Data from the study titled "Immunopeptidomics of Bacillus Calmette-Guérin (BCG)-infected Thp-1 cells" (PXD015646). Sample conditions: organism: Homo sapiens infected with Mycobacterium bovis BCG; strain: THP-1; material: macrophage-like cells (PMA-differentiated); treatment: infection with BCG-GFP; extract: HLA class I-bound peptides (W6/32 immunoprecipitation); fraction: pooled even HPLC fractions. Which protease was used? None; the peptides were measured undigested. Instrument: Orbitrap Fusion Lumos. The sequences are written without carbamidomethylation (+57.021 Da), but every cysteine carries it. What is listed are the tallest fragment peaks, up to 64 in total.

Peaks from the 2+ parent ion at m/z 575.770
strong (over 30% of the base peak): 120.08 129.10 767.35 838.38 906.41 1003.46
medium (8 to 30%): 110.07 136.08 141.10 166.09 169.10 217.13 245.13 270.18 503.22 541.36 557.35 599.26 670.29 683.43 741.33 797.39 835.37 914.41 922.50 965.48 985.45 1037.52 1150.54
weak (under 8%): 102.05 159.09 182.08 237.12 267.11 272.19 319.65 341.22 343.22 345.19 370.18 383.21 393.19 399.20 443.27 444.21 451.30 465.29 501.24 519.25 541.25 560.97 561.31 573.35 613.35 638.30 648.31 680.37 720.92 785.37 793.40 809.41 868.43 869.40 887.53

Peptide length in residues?
Residue count: 10.

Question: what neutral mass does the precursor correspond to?
In daltons, 1149.525, from (m/z − 1.00728) × 2.

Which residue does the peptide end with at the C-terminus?
Phenylalanine (F)

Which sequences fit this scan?
FPAGFQHEAF
How sure: 99%

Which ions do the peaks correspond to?
imm. E (102.05), imm. H (110.07), imm. F (120.08), internal-PA-CO (141.10), y1 (166.09), internal-PA (169.10), a2 (217.13), y2 (237.12), b2 (245.13), internal-HE (267.11), b7^2+ (393.19), internal-PAGFQ (501.24), y4 (503.22), internal-PAGFQH (638.30), b6 (648.31), b7 (785.37), y7 (835.37), y8 (906.41), b8 (914.41), b9 (985.45), y9 (1003.46)